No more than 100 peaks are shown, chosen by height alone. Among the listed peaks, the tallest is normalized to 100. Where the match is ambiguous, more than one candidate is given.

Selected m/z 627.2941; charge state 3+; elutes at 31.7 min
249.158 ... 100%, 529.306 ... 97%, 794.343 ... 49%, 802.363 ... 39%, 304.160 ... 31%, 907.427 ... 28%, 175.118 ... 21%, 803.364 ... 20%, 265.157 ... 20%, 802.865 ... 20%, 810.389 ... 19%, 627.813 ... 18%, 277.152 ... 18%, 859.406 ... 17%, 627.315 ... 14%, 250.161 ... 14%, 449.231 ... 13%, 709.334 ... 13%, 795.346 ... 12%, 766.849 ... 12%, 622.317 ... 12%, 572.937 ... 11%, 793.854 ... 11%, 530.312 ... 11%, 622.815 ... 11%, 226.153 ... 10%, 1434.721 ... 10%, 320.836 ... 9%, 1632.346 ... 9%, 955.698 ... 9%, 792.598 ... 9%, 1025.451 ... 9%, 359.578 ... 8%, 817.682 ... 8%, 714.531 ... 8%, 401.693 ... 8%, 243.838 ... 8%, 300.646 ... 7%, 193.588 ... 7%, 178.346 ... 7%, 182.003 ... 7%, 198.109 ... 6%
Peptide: YIADKHNMLGGC[Trioxidation]PKER
Confidence: 0.85
Calculated mass: 1878.8717 Da
Precursor mass error: -5.9 ppm
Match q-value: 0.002
Protein match: Glutathione S-transferase class-mu 26 kDa isozyme (P08515)
Residues: 74-89
Measured neutral mass: 1878.860 Da
Fragment assignments:
| m/z | ion |
|---|---|
| 175.118 | y1 |
| 226.153 | int. PK |
| 249.158 | a2 |
| 250.161 | a2 iso1 |
| 265.157 | y4 2+ |
| 277.152 | b2 |
| 304.160 | y2 |
| 529.306 | y4 |
| 530.312 | y4 iso1 |
| 572.937 | y15 3+ |
| 709.334 | y12 2+ |
| 766.849 | y13 2+ |
| 793.854 | y14-NH3 2+ |
| 794.343 | y7 |
| 795.346 | y7 iso1 |
| 802.363 | y14 2+ |
| 802.865 | y14 2+ iso1 |
| 803.364 | y14 2+ iso2 |
| 907.427 | y8 |

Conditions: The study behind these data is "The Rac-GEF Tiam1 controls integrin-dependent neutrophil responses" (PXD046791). Source organism: Mus musculus. The sample: material: neutrophils; treatment: fMLP; bait GST-Rac1-G15A; extract: GST-Rac1-G15A pull-down, high-pH reversed-phase fractions. Proteolytic enzyme: trypsin. The mass spectrometer used was Orbitrap Fusion Lumos, with HCD as the fragmentation method.